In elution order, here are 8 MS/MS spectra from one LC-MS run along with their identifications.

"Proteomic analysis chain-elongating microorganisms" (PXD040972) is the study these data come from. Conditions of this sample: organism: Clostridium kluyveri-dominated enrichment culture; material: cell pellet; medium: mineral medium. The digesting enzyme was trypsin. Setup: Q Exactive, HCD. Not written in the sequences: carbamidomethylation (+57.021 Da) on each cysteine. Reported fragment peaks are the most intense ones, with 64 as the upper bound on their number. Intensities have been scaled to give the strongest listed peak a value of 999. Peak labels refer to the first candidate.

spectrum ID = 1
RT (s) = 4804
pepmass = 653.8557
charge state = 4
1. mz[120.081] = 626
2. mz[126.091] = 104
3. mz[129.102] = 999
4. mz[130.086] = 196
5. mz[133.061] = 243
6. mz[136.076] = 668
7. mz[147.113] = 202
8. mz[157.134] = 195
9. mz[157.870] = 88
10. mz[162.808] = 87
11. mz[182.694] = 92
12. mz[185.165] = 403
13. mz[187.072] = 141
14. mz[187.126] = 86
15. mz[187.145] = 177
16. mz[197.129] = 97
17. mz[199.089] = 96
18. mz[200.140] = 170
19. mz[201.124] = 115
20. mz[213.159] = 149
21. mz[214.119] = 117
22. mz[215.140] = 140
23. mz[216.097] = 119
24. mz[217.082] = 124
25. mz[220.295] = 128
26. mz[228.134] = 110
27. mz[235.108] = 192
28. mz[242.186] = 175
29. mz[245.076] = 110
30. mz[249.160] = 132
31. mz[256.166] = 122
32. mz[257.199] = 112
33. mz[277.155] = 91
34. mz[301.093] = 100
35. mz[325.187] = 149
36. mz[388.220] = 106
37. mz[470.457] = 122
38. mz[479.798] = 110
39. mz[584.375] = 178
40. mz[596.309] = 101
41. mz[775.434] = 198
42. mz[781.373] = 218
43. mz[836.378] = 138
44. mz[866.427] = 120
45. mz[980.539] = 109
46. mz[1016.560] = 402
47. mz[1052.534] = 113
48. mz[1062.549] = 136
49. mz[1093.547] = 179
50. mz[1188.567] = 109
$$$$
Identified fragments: 147.113 is y1 +K | 1016.560 is y10 | 775.434 is y14++ | 257.199 is b2 +KK | 129.102 is b2++ | 584.375 is b5 +EVV | 1062.549 is b9 | 596.309 is b10++ +E | 130.086 is y1-NH3 | 200.140 is y2-H2O | 201.124 is y2-NH3 | 187.145 is int TL-CO | 197.129 is int TL-H2O | 215.140 is int TL | 217.082 is int DT | 242.186 is int IK | 245.076 is int DE | 249.160 is int YI-CO | 277.155 is int YI | 120.081 is F immonium | 136.076 is Y immonium
Best candidate: KKEVVFDTDEYIKPGTTVETLAK via the M+1 peak
Confidence: fairly high, 85%

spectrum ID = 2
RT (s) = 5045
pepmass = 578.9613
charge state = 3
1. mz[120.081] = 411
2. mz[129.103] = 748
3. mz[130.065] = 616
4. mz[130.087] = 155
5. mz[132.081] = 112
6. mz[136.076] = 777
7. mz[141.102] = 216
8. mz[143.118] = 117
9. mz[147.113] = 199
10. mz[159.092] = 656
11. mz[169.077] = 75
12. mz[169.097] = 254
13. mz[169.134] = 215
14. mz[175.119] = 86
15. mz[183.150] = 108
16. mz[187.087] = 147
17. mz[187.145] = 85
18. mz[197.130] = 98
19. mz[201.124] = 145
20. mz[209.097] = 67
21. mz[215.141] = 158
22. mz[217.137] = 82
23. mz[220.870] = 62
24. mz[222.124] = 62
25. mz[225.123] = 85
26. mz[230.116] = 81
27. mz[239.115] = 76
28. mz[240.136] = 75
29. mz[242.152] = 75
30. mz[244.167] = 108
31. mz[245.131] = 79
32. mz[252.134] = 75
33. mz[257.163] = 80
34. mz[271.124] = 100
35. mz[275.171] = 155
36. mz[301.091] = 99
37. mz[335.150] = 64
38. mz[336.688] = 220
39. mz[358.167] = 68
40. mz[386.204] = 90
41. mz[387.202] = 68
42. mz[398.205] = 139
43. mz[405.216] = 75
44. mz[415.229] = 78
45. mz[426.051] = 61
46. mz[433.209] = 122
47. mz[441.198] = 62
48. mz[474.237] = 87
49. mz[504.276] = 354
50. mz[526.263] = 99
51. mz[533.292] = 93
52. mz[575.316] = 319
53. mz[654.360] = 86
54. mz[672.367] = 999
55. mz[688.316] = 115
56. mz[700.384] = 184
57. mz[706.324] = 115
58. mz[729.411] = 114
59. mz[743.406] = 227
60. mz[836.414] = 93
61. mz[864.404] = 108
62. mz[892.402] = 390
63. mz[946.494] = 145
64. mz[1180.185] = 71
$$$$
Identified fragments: 147.113 is y1 +K | 275.171 is y2 +Q | 504.276 is y4 +TQ | 575.316 is y5 +A | 672.367 is y6 +P | 336.688 is y6++ | 743.406 is y7 +A | 405.216 is b3 +KFE | 706.324 is b5 +DW | 892.402 is b6 +W | 129.103 is y1-H2O | 130.087 is y1-NH3 | 257.163 is y2-H2O | 386.204 is y3-NH3 | 654.360 is y6-H2O | 387.202 is b3-H2O | 688.316 is b5-H2O | 864.404 is a6 | 141.102 is int AP-CO | 169.097 is int AP | 230.116 is int TQ | 240.136 is int APA | 398.205 is int PATQ | 526.263 is int PATQQ | 120.081 is F immonium | 159.092 is W immonium
Best candidate: KFEDWWVAPATQQK via the M+1 peak
Confidence: high, 99%

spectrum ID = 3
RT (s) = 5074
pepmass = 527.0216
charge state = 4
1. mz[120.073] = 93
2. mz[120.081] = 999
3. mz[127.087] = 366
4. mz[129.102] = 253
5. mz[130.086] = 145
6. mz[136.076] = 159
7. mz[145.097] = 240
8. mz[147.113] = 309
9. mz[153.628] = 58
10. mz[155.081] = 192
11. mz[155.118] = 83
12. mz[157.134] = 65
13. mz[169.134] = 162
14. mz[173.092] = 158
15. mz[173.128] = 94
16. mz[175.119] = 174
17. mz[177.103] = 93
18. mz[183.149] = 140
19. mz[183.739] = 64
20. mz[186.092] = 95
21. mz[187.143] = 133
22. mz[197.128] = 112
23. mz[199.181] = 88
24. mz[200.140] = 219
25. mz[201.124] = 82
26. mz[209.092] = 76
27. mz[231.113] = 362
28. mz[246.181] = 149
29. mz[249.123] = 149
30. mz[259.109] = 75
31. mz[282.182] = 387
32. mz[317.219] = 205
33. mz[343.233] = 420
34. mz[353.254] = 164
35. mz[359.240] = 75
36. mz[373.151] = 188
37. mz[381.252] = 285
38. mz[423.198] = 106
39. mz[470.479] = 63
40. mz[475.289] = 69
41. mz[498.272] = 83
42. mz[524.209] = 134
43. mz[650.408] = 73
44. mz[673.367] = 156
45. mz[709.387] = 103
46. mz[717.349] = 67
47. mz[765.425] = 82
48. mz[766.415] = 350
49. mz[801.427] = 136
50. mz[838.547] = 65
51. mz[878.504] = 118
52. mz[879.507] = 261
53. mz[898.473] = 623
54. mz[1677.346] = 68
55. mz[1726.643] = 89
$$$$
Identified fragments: 147.113 is y1 +K | 246.181 is y2 +V | 343.233 is y3 +P | 650.408 is y6 +GHI | 765.425 is y7 +N(deam) | 878.504 is y8 +I | 709.387 is y13++ | 801.427 is y15++ +SP | 129.102 is y1-H2O | 130.086 is y1-NH3 | 259.109 is b2-H2O | 373.151 is b3-H2O | 249.123 is a2 | 423.198 is int IN(deam)GH | 524.209 is int PDSSH | 120.081 is F immonium
Best candidate: EFNLSPDSSHIIN(deam)GHIPVK
Confidence: fairly high, 90%

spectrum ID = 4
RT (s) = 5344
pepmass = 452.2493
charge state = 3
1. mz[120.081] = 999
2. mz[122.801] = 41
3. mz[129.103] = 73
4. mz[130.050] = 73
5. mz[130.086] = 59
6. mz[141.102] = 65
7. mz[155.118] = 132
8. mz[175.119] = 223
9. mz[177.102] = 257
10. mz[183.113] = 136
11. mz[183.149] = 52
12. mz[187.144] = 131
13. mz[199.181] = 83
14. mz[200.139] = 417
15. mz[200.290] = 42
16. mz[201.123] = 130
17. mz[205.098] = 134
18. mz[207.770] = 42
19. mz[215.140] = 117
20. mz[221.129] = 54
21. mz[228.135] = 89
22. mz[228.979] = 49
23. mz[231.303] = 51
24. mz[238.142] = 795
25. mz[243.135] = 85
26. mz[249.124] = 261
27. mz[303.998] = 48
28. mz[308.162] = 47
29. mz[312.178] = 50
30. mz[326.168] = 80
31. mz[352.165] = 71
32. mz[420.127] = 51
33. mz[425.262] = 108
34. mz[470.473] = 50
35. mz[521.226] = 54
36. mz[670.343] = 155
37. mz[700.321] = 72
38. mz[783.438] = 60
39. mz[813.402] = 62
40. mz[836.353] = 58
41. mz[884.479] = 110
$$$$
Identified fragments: 175.119 is y1 +R | 312.178 is y2 +H | 425.262 is y3 +I | 670.343 is y5 +NM | 884.479 is y7 +TI | 228.135 is b2 +NI | 200.139 is a2
Best candidate: NILETINMIHR via the M+1 peak
Confidence: high, 99%

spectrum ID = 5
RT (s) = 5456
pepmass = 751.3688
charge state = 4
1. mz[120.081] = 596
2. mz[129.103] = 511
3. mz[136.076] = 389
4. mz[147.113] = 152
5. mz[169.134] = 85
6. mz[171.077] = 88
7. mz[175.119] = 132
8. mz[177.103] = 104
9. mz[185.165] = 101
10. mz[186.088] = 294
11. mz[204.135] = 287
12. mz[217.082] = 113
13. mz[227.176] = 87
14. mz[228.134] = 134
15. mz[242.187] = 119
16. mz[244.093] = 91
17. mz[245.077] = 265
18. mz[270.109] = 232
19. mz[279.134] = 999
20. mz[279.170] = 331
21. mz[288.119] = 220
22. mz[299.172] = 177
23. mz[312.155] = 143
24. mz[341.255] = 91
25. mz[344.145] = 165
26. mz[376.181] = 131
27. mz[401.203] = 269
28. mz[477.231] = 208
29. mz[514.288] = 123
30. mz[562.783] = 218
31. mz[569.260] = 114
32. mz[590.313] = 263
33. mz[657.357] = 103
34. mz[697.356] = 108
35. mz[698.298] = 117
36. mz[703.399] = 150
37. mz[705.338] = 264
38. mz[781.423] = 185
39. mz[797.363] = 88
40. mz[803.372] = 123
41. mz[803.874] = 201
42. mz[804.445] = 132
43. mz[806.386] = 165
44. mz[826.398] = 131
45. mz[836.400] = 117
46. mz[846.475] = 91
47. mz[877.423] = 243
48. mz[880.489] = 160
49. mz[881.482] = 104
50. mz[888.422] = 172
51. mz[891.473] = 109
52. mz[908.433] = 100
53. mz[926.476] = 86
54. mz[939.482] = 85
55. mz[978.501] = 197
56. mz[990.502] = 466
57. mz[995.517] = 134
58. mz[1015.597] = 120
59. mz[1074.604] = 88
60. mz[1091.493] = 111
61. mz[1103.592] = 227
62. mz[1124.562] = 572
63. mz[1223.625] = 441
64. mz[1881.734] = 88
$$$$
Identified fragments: 147.113 is y1 +K | 204.135 is y2 +G | 376.181 is y4 +GD | 477.231 is y5 +T | 590.313 is y6 +L | 703.399 is y7 +L | 804.445 is y8 +T | 891.473 is y9 +S | 978.501 is y10 +S | 242.187 is b2 +KL | 341.255 is b3 +V | 657.357 is b6 +SND | 803.372 is b14++ | 888.422 is b16++ +LG | 129.103 is y1-H2O | 120.081 is F immonium | 136.076 is Y immonium | 803.874 is b14++ iso1
Best candidate: KLVSNDSPKNDEYDLGFTSSTLLTGDGK via the M+1 peak
Confidence: fairly high, 95%

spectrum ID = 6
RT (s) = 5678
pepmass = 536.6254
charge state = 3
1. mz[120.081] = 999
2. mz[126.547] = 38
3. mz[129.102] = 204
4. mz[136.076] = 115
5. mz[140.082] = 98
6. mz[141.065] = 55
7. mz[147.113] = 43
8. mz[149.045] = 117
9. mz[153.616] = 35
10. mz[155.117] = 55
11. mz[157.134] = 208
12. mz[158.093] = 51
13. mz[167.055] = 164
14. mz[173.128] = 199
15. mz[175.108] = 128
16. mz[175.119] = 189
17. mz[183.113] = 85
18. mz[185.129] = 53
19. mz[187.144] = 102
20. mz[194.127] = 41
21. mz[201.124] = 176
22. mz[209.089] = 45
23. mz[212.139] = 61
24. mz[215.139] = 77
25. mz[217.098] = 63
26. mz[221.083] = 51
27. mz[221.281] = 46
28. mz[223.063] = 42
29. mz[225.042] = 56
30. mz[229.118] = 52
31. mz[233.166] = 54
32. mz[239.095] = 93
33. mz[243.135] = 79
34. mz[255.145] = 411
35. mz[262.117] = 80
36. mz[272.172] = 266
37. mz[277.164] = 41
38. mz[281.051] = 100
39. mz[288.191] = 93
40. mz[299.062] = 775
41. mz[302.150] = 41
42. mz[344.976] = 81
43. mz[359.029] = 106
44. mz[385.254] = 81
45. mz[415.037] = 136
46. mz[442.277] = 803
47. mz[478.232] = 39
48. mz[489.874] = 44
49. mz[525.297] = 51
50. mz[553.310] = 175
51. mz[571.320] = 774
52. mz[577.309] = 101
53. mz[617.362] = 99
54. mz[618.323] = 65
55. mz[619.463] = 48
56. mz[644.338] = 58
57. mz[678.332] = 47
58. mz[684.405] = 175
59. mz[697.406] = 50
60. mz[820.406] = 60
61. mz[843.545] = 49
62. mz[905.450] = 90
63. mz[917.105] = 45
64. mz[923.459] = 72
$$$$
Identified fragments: 175.119 is y1 +R | 272.172 is y2 +P | 385.254 is y3 +L | 442.277 is y4 +G | 571.320 is y5 +E | 684.405 is y6 +I | 262.117 is b2 +FN | 618.323 is b5 +KLD | 923.459 is b8 +FGT | 158.093 is y1-NH3 | 255.145 is y2-NH3 | 553.310 is y5-H2O | 905.450 is b8-H2O | 187.144 is int TI-CO | 201.124 is int LD-CO | 215.139 is int TI | 229.118 is int LD | 243.135 is int IE | 120.081 is F immonium
Best candidate: FNKLDFGTIEGLPR via the M+1 peak
Confidence: high, 99%

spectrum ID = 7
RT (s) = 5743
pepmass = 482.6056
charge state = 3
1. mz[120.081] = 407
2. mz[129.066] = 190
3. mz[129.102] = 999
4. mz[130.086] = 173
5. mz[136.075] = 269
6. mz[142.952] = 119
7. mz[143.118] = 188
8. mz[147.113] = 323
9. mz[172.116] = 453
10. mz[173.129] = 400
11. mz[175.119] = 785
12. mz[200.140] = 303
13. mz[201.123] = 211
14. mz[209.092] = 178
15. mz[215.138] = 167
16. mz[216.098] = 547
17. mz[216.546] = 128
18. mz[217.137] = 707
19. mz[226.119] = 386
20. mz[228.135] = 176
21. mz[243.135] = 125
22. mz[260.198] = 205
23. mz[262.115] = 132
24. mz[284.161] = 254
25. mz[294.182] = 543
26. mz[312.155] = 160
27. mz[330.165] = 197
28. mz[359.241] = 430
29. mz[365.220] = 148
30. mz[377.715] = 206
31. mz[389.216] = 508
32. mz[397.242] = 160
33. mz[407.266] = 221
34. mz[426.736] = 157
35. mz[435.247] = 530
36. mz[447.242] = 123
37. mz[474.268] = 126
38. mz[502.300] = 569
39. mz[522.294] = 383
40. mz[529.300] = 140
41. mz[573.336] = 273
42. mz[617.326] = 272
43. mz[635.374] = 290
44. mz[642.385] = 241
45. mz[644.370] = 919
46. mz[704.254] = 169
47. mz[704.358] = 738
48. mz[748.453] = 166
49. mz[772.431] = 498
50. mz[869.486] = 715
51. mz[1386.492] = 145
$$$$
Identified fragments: 175.119 is y1 +R | 389.216 is y3 +VD | 502.300 is y4 +L | 617.326 is y5 +D | 704.358 is y6 +S | 200.140 is b2 +AK | 529.300 is b5 +LES | 642.385 is b6 +L | 312.155 is int LES-H2O | 330.165 is int LES
Best candidate: AKLESLVSDLVDR via the M+1 peak
Confidence: high, 99%

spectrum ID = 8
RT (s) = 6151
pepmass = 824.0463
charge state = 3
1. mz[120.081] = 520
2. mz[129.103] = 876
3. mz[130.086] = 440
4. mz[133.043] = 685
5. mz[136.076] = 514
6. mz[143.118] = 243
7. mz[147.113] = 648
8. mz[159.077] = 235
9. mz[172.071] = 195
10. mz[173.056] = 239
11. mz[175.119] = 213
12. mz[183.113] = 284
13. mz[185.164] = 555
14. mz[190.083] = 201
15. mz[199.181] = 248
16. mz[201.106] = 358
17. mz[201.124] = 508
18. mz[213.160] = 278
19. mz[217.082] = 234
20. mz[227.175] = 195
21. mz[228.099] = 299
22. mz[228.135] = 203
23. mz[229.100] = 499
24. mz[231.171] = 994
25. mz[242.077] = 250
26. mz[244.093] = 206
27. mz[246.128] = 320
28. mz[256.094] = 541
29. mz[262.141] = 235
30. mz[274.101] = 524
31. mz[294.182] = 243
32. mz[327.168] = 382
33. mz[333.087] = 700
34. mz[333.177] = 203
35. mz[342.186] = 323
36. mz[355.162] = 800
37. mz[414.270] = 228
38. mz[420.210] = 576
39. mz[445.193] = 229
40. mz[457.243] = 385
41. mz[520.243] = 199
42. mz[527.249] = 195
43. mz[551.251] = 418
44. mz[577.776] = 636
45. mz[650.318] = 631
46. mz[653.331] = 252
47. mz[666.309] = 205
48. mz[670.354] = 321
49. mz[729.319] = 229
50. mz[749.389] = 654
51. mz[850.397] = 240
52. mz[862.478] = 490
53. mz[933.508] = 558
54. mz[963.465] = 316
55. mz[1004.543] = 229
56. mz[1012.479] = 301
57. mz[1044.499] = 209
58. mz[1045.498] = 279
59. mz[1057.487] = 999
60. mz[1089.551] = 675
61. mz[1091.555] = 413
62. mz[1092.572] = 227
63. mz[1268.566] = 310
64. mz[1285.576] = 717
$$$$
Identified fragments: 147.113 is y1 +K | 294.182 is y2 +F | 457.243 is y3 +Y | 1044.499 is y8 | 173.056 is b2 +GD | 333.087 is b3 +C | 129.103 is y1-H2O | 130.086 is y1-NH3 | 729.319 is b7-H2O | 120.081 is F immonium | 133.043 is C(cam) immonium | 136.076 is Y immonium | 1045.498 is y8 iso1
Best candidate: GDCIVTTEVGQHQMWAAQYFK via the M+1 peak
Confidence: fairly high, 85%